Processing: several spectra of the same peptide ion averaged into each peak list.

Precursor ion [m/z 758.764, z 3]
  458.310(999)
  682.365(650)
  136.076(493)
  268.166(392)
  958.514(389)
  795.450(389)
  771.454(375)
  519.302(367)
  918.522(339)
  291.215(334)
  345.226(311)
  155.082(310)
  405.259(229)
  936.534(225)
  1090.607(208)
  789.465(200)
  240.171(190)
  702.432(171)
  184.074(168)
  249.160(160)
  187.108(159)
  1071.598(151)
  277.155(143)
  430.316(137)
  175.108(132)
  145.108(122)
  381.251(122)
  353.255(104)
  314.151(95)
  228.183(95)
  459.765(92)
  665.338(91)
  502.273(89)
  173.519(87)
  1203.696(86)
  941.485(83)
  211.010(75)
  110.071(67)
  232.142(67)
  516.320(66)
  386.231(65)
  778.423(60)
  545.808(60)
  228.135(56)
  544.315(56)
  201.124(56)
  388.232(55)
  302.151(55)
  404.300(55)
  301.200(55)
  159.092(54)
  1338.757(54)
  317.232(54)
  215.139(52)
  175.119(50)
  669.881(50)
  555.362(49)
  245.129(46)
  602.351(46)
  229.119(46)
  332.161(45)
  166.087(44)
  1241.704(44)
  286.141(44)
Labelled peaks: 136.076: immonium Y; 145.108: intact tag; 155.082: internal PG; 232.142: b1; 245.129: internal PF; 249.160: internal LY-CO; 268.166: internal PGL; 277.155: internal LY; 291.215: y1; 302.151: internal FPG; 314.151: internal PFS-H2O; 317.232: a2; 332.161: internal PFS; 345.226: b2; 381.251: internal PGLL; 388.232: y2-NH3; 405.259: y2; 430.316: a3; 458.310: b3; 502.273: y3-NH3; 519.302: y3; 544.315: internal PGLLY; 555.362: b4; 665.338: y4-NH3; 669.881: y10++; 682.365: y4; 702.432: b5; 771.454: b6-H2O; 778.423: y5-NH3; 789.465: b6; 795.450: y5; 918.522: b7-H2O; 936.534: b7; 941.485: y6-NH3; 958.514: y6; 1071.598: y7; 1090.607: b9; 1203.696: b10; 1241.704: y9; 1338.757: y10
Candidate: (itraq4)-SILPFSFPGLLYLYNNK(itraq4), almost certain
Mods: an iTRAQ 4-plex tag on the N-terminus and an iTRAQ 4-plex tag on K17 | Calculated monoisotopic mass: 2273.2704 Da | Matched intensity: 81% | Cleavages seen: 16 of 16

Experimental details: Sample source (organism): Plasmodium falciparum. Fragmentation mode: HCD.